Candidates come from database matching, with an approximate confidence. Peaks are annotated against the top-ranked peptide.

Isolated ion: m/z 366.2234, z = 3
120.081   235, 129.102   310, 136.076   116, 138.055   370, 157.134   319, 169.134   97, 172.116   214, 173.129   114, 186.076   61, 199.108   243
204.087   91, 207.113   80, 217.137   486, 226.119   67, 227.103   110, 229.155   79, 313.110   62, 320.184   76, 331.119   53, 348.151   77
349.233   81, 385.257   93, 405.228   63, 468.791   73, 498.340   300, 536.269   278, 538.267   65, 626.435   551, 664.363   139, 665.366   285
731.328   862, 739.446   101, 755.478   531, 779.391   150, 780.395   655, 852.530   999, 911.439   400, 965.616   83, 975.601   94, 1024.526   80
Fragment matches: 229.155: y2+ +PL, 385.257: y3+ +R, 498.340: y4+ +L, 626.435: y5+ +K, 755.478: y6+ +E, 852.530: y7+ +P, 965.616: y8+ +L, 217.137: a2+
Leading candidate: MLPEKLRPL
How sure: high
Lower-ranked matches: nothing close
Modifications: none; Formula: C50H89N13O12S; Precursor mass error: +0.9 ppm; Cleavages seen: 7 of 8; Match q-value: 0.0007; From protein: Mitochondrial pyruvate carrier 2 (MPC2, O95563); Taxon: Homo sapiens

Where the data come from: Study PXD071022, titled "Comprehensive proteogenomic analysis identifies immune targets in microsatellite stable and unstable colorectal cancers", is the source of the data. The biological material was derived from Homo sapiens. Experimental condition: material: primary tumor tissue (colon); clinical group: colorectal adenocarcinoma; extract: HLA class I peptides (W6/32 immunoprecipitation). There was no protease digestion in this experiment. The measurements were made on Orbitrap Ascend.